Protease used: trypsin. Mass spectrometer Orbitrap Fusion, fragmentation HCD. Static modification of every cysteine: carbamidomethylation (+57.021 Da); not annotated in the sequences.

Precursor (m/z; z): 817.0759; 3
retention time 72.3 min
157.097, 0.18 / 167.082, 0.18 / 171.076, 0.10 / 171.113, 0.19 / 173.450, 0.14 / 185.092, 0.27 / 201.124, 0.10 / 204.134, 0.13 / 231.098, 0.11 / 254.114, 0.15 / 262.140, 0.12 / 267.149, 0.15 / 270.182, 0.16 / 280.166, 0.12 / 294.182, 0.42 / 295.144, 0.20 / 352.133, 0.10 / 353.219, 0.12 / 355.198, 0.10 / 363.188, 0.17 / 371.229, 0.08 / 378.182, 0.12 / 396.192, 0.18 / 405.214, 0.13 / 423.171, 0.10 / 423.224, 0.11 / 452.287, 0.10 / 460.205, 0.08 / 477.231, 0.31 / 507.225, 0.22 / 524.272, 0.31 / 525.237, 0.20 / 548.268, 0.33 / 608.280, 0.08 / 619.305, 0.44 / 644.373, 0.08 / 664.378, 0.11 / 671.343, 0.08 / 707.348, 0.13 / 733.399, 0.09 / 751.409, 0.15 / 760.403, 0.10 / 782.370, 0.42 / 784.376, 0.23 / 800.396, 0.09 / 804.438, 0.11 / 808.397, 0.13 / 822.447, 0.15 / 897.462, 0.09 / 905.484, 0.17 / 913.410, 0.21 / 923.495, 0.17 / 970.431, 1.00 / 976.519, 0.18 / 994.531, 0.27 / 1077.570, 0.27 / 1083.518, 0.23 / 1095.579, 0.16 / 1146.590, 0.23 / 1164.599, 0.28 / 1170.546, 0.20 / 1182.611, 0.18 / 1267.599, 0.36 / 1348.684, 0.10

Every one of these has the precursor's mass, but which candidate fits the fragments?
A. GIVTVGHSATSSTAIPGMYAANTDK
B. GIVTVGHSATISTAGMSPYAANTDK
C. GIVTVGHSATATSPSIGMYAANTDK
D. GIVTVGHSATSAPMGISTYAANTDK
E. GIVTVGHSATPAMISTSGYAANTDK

(C)

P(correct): 99%
Fragment annotation:
157.097	internal-VG
167.082	internal-SP-H2O
171.113	b2
185.092	internal-SP
201.124	internal-VT
262.140	y2
270.182	b3
352.133	internal-GMY
353.219	b4-H2O
355.198	internal-PSIG
363.188	y3
371.229	b4
423.171	internal-GMYA
452.287	b5-H2O
460.205	y4-NH3
477.231	y4
548.268	y5
619.305	y6
664.378	b7
733.399	b8-H2O
751.409	b8
782.370	y7
804.438	b9-H2O
822.447	b9
905.484	b10-H2O
913.410	y8
923.495	b10
970.431	y9
976.519	b11-H2O
994.531	b11
1077.570	b12-H2O
1083.518	y10
1095.579	b12
1164.599	b13-H2O
1170.546	y11
1182.611	b13
1267.599	y12
1348.684	b15-H2O